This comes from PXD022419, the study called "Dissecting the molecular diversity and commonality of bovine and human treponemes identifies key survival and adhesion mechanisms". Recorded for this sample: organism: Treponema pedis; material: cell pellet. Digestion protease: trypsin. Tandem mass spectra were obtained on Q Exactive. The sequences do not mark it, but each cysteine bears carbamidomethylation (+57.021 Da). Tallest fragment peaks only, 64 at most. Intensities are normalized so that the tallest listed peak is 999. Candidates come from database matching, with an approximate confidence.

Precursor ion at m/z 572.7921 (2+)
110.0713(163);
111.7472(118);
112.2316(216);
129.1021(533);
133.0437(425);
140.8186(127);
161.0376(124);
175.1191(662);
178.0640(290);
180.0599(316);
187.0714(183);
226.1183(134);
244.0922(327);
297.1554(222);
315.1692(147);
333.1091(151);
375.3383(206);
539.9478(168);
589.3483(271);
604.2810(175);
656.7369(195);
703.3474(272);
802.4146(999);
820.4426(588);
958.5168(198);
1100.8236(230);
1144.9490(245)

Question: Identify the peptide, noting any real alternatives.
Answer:
- ADGVVVYHER (99%)

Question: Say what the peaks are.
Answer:
175.1191: y(1)
604.2810: y(4)
703.3474: y(5)
802.4146: y(6)
958.5168: y(8)
187.0714: b(2)
244.0922: b(3)
110.0713: imm(H)

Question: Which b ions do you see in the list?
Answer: b2 and b3.

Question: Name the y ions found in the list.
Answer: y1, y4, y5, y6 and y8.

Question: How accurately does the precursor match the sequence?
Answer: theoretical_mz=572.7909; error=+2.1 ppm.